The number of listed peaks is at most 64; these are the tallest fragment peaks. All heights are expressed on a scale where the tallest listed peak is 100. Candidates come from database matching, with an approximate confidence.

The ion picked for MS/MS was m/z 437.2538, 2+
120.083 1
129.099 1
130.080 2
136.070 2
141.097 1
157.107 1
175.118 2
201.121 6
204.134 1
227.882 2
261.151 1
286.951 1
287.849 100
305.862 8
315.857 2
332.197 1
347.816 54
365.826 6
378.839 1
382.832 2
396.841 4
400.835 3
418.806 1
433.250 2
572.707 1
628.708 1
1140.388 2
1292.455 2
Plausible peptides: {"DLIVTAGGK": "90%"}
Modified residues: none; Chemical formula: C38H68N10O13; Error: -4.2 ppm; Intensity explained: 5%; Cleavages seen: 3 of 8; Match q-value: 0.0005; Species: Corynebacterium glutamicum; Observed mass: 872.493 Da; Stretches of unproven order: D1-T5, G8-K9
Assignments:
m/z 201.121: a(2)
m/z 204.134: y(2)
m/z 261.151: y(3)
m/z 332.197: y(4)

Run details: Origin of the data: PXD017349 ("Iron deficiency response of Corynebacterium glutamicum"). The sample derives from Corynebacterium glutamicum ATCC 13032. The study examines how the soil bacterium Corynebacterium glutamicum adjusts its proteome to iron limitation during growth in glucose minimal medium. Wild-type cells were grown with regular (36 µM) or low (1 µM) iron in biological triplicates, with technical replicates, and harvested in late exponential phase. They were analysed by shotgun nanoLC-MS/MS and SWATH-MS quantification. Sample conditions: strain: ATCC 13032; genotype: wild type; material: cells; medium: glucose minimal medium; time: late exponential phase; treatment: regular iron; dose: 36 µM iron. Protein digestion was performed with trypsin. For these measurements the instrument was TripleTOF 6600.